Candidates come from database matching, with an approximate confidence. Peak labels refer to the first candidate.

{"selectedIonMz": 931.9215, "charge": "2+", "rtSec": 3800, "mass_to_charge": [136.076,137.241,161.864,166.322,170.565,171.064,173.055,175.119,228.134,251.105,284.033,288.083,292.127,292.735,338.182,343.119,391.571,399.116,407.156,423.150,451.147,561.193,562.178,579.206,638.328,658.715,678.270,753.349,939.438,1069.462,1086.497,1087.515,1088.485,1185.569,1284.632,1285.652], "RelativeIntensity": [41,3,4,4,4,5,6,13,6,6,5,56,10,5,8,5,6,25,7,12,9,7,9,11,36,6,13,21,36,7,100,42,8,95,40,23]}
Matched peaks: imm. Y 136.076, b2 173.055, y1 175.119, int. QV 228.134, b3 288.083, int. YQ 292.127, y2 338.182, int. DYQ 407.156, a4 423.150, b4 451.147, b5-H2O 561.193, b5-NH3 562.178, b5 579.206, y5 638.328, b6 678.270, y6 753.349, y7 939.438, y8-NH3 1069.462, y8 1086.497, y9 1185.569, y10 1284.632
Likeliest peptide: N[+0.9840]GDYQVVFWDNSVYR (confidence 0.98)
Matched intensity: 78%
Backbone bonds with an ion: 11 of 14
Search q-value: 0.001
Neutral mass: 1861.828 Da
Residues whose order the peaks leave open: N1-G2, N11-V13

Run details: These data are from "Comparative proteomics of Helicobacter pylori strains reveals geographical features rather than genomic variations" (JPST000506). Conditions of this sample: organism: Helicobacter pylori. Enzyme: trypsin.